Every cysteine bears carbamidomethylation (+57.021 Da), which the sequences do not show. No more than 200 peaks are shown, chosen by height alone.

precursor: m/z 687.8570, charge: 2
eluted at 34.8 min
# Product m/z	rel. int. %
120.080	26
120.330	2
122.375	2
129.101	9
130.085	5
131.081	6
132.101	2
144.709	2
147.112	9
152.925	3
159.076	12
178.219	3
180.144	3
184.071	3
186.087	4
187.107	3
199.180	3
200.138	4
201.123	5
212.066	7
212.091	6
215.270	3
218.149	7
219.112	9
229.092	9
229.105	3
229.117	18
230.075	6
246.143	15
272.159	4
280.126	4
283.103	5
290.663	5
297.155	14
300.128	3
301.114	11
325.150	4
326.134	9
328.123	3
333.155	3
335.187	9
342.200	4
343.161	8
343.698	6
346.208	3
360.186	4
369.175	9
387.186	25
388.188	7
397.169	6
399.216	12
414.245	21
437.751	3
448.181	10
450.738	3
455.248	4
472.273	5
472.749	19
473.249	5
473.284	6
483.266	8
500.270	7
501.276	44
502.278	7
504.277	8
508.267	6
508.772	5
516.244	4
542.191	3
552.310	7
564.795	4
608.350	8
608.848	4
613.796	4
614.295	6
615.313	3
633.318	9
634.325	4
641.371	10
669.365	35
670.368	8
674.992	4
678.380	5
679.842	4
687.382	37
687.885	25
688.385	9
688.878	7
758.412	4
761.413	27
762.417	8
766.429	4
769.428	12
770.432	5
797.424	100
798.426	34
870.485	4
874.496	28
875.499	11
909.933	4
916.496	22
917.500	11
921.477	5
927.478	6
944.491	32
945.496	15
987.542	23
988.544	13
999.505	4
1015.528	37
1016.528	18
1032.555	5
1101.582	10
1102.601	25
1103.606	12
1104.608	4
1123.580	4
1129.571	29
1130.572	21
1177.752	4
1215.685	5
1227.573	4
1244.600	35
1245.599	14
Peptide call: RTGVSPAQFANNI
Chance of being right: 99%
Formula: C59H95N19O19 | Precursor mass error: -4.2 ppm | Cleavages seen: 8 of 12 | Source protein: Response regulator receiver protein (Fjoh_1291, A5FKE6) | Residues whose order the peaks leave open: R1-V4, P6-A7
Interpreted peaks: y1+ +I = 132.101, y2+ +N = 246.143, y3+ +N = 360.186, b4+ = 414.245, b5+ +S = 501.276, b7+ +PA = 669.365, b7++ = 335.187, b8+ +Q = 797.424, b8++ = 399.216, b9+ +F = 944.491, b9++ = 472.749, b10+ +A = 1015.528, b10++ = 508.267, b11+ +N = 1129.571, y2-NH3+ = 229.117, y3-NH3+ = 343.161, b5-H2O+ = 483.266, b6-H2O++ = 290.663, b12-NH3++ = 613.796, a5+ = 473.284, a7+ = 641.371, a8+ = 769.428, a9+ = 916.496, a11+ = 1101.582, internal AN = 186.087, internal VS = 187.107, internal FA = 219.112, internal NN = 229.092, internal PAQ = 297.155, internal ANN = 300.128, internal FAN = 333.155, Imm-F = 120.080, b9++ isotope = 473.249, b5+ isotope = 502.278, b10++ isotope = 508.772, b7+ isotope = 670.368, a8+ isotope = 770.432, b8+ isotope = 798.426, a9+ isotope = 917.500, b9+ isotope = 945.496, b10+ isotope = 1016.528, b11+ isotope = 1130.572
Probably mixed in: SAIDILKESAAGAK (2+), giving y1+ = 147.112, b2+ = 159.076, y2+ = 218.149, b3+ = 272.159, y4+ = 346.208, b4+ = 387.186, b5+ = 500.270, y6+ = 504.277, y7+ = 633.318, y8+ = 761.413, b8+ = 870.485, y9+ = 874.496, y11+ = 1102.601, y12+ = 1215.685

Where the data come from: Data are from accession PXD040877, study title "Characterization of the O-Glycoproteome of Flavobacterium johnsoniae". The sample was prepared from Flavobacterium johnsoniae UW101. Digestion protease: trypsin. Which instrument? Orbitrap Fusion Lumos.